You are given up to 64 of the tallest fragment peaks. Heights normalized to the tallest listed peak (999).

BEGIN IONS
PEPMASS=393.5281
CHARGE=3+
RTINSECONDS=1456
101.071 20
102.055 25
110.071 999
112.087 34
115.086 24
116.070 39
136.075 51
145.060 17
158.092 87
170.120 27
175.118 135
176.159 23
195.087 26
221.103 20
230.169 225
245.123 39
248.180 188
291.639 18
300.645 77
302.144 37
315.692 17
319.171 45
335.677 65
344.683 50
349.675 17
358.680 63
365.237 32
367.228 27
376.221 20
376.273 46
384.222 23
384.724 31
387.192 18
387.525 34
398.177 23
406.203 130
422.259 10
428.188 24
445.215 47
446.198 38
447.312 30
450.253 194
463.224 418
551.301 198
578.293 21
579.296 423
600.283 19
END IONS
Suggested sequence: (tmt)-YGQ(deam)HGSGSR (prob. 0.99)
Calculated mass: 1177.5679 Da; Error: -4.6 ppm; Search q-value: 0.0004; From protein: Hornerin (HRNR, Q86YZ3); Species: Homo sapiens; Stretches of unproven order: Y1-G2, G7-S8
Marked peaks: y1 +R 175.118 | y3 +GS 319.171 | y4 +S 406.203 | y5 +G 463.224 | y6 +H 600.283 | y6++ 300.645 | b2 +(tmt)-YG 450.253 | b3 +Q(deam) 579.296 | b4++ +H 358.680 | b5++ +G 387.192 | y1-NH3 158.092 | y2-NH3 245.123 | y3-NH3 302.144 | y5-H2O 445.215 | y5-NH3 446.198 | y6-H2O++ 291.639 | b4-H2O++ 349.675 | a1 365.237 | a2 422.259 | a3 551.301 | prec-H2O+++ 387.525 | internal-GS 145.060 | internal-HG 195.087 | imm(H) 110.071 | imm(R-NH3) 112.087 | imm(Y) 136.075 | whole tag 230.169

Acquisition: Source species: Mus musculus. The sample: material: CD4+ T cell blasts; extract: streptavidin affinity purification; mixed: p110δ-AviTag vs control pull-down, unstimulated vs TCR-stimulated. Digested with trypsin. Acquired on Q Exactive Plus with HCD.